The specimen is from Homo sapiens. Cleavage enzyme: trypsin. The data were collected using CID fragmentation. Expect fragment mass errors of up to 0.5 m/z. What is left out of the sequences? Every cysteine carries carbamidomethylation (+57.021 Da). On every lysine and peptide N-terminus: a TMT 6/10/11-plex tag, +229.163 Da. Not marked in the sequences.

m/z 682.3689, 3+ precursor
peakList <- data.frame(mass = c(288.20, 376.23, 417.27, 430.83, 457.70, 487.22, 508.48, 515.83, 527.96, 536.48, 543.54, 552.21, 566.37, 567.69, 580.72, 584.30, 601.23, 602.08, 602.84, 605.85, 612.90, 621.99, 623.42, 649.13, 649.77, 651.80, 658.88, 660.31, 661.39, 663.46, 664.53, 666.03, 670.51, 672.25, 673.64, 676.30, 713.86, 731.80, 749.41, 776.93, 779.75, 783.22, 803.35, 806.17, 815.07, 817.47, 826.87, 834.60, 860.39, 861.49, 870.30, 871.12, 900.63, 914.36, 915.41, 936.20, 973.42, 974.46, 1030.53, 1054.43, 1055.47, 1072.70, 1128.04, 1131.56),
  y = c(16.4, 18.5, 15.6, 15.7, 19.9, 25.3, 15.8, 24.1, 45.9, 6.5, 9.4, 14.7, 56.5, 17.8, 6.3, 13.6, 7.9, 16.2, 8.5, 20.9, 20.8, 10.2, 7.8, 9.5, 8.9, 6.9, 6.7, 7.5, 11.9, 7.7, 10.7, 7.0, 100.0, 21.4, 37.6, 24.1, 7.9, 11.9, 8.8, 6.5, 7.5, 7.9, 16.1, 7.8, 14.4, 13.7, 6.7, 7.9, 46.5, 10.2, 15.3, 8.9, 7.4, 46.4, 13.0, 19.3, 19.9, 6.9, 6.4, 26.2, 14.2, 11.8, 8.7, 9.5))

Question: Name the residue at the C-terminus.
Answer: Arginine, written R.

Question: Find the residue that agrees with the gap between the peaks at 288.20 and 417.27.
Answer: Here the gap is 129.07, a match for glutamate (E) with its residue mass of 129.04.

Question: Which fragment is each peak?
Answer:
288.20 → y2
417.27 → y3
817.47 → y7
914.36 → y8
457.70 → y8^2
508.48 → y9^2
1072.70 → y10
621.99 → y12^2
672.25 → b4
803.35 → b5
860.39 → b6
973.42 → b7
1030.53 → b8
515.83 → b8^2
1131.56 → b9
566.37 → b9^2
815.07 → b14^2
936.20 → b16^2
527.96 → y10-18^2
605.85 → b10-18^2
749.41 → b13-18^2
861.49 → b6 iso1
915.41 → y8 iso1
974.46 → b7 iso1

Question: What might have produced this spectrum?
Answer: ELEAMGLGTPSEAIEIR
Confidence: 0.99
Other candidates: none

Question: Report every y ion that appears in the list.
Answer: y2, y3, y7, y8, y9, y10 and y12.